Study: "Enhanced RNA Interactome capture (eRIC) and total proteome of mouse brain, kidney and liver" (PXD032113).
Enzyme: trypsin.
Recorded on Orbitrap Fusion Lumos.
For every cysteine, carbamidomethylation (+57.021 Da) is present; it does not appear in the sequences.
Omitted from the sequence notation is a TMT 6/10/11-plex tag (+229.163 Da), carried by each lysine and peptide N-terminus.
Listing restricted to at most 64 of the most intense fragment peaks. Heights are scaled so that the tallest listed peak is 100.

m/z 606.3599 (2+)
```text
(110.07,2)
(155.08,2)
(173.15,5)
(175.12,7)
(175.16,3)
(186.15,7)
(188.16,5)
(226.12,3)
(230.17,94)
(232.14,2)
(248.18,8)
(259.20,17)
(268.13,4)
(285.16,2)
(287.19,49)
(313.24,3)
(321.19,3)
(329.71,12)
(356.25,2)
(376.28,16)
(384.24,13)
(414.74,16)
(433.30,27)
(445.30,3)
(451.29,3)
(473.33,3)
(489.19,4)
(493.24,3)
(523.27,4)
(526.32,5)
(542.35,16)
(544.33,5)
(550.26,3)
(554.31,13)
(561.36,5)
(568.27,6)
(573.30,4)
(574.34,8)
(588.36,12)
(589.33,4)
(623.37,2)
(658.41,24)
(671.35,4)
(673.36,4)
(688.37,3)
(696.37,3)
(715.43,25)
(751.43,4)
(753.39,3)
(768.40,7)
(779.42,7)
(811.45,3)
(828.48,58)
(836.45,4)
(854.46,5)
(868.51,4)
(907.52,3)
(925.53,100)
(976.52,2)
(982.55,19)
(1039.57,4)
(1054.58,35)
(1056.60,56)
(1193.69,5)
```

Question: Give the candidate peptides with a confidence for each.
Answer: GPP(ox)GPQGK (confidence 90%)

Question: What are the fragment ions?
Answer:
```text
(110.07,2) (unassigned)
(155.08,2) (int GP)
(173.15,5) (unassigned)
(175.12,7) (unassigned)
(175.16,3) (unassigned)
(186.15,7) (unassigned)
(188.16,5) (unassigned)
(226.12,3) (int PQ)
(230.17,94) (whole tag)
(232.14,2) (unassigned)
(248.18,8) (unassigned)
(259.20,17) (a1)
(268.13,4) (int PP(ox)G)
(285.16,2) (unassigned)
(287.19,49) (b1)
(313.24,3) (unassigned)
(321.19,3) (y4-NH3(2+))
(329.71,12) (y4(2+))
(356.25,2) (a2)
(376.28,16) (y1)
(384.24,13) (b2)
(414.74,16) (y6(2+))
(433.30,27) (y2)
(445.30,3) (unassigned)
(451.29,3) (unassigned)
(473.33,3) (unassigned)
(489.19,4) (unassigned)
(493.24,3) (int PP(ox)GPQ)
(523.27,4) (unassigned)
(526.32,5) (a4)
(542.35,16) (unassigned)
(544.33,5) (y3-NH3)
(550.26,3) (int PP(ox)GPQG)
(554.31,13) (b4)
(561.36,5) (y3)
(568.27,6) (unassigned)
(573.30,4) (unassigned)
(574.34,8) (unassigned)
(588.36,12) (unassigned)
(589.33,4) (unassigned)
(623.37,2) (unassigned)
(658.41,24) (y4)
(671.35,4) (unassigned)
(673.36,4) (unassigned)
(688.37,3) (unassigned)
(696.37,3) (unassigned)
(715.43,25) (y5)
(751.43,4) (a6)
(753.39,3) (unassigned)
(768.40,7) (unassigned)
(779.42,7) (b6)
(811.45,3) (y6-NH3)
(828.48,58) (y6)
(836.45,4) (b7)
(854.46,5) (unassigned)
(868.51,4) (unassigned)
(907.52,3) (unassigned)
(925.53,100) (y7)
(976.52,2) (unassigned)
(982.55,19) (unassigned)
(1039.57,4) (unassigned)
(1054.58,35) (unassigned)
(1056.60,56) (unassigned)
(1193.69,5) (unassigned)
```

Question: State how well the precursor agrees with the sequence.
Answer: That is an error of -1.9 ppm, since the calculated m/z is 606.3611.